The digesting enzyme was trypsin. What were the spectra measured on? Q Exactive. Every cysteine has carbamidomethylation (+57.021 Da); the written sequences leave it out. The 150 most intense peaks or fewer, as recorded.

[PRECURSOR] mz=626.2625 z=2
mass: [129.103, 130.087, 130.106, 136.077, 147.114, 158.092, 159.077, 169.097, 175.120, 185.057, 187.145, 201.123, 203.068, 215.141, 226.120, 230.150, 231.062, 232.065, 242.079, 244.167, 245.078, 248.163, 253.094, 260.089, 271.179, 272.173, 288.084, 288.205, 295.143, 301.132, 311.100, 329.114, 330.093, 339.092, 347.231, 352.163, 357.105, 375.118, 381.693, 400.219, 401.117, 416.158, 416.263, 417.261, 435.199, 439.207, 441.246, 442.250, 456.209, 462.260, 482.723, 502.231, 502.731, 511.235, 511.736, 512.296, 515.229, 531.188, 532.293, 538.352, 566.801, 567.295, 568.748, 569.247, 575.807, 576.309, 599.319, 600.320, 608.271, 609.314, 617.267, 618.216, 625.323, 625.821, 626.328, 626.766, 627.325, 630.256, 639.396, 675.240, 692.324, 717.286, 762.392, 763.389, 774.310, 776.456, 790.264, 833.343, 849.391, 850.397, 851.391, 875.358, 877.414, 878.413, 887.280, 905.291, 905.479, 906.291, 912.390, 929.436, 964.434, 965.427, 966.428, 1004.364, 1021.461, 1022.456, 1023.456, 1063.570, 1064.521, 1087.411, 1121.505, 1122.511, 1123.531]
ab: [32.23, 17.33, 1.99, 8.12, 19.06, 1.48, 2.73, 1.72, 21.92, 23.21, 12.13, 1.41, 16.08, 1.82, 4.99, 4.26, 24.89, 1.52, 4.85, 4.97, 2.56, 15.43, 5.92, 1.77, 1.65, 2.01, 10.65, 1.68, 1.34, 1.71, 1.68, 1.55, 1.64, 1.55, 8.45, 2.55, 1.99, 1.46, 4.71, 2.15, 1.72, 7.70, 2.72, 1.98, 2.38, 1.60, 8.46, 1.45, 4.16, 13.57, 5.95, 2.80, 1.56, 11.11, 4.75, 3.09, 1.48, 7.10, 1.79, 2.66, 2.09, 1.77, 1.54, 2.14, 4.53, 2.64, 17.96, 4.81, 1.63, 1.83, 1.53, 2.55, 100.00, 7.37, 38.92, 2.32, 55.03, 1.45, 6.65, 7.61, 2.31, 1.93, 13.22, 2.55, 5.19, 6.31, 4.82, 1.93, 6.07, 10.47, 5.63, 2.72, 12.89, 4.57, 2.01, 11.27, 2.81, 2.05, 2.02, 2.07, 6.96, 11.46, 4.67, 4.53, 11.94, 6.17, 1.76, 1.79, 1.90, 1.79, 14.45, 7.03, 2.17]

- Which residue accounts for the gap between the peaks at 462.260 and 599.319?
  The two peaks differ by 137.059; this matches histidine (H), residue mass 137.059.

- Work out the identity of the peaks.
  147.114 [y1 +K] | 248.163 [y2 +T] | 347.231 [y3 +V] | 462.260 [y4 +D] | 599.319 [y5 +H] | 762.392 [y6 +Y] | 381.693 [y6^2] | 877.414 [y7 +D] | 439.207 [y7^2] | 964.434 [y8 +S] | 482.723 [y8^2] | 1021.461 [y9 +G] | 511.235 [y9^2] | 568.748 [y10^2 +D] | 231.062 [b2 +DD] | 288.084 [b3 +G] | 375.118 [b4 +S] | 790.264 [b7 +DYH] | 905.291 [b8 +D] | 1004.364 [b9 +V] | 129.103 [y1-18] | 130.087 [y1-17] | 230.150 [y2-18] | 502.231 [y9-18^2] | 357.105 [b4-18] | 887.280 [b8-18] | 1087.411 [b10-18] | 203.068 [a2] | 260.089 [a3] | 617.267 [precursor-18^2] | 201.123 [int(VT)] | 253.094 [int(HD)] | 301.132 [int(YH)] | 352.163 [int(HDV)] | 416.158 [int(DYH)] | 515.229 [int(YHDV)] | 531.188 [int(DYHD)] | 136.077 [Y immonium] | 130.106 [y1-18 13C] | 232.065 [b2 13C] | 502.731 [y9-18^2 13C] | 511.736 [y9^2 13C] | 569.247 [y10^2 13C] | 600.320 [y5 13C] | 763.389 [y6 13C] | 878.413 [y7 13C] | 906.291 [b8 13C] | 1022.456 [y9 13C] | 1023.456 [y9 13C2]

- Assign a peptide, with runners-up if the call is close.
  DDGSDYHDVTK
Match confidence: 0.99

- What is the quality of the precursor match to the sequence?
  Error +4.2 ppm vs. calculated m/z 626.2598.

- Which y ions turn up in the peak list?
  y1, y2, y3, y4, y5, y6, y7, y8, y9 and y10.

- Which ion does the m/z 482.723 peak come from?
  m/z 482.723: y8^2, the last 8 residues (SDYHDVTK), charge 2+.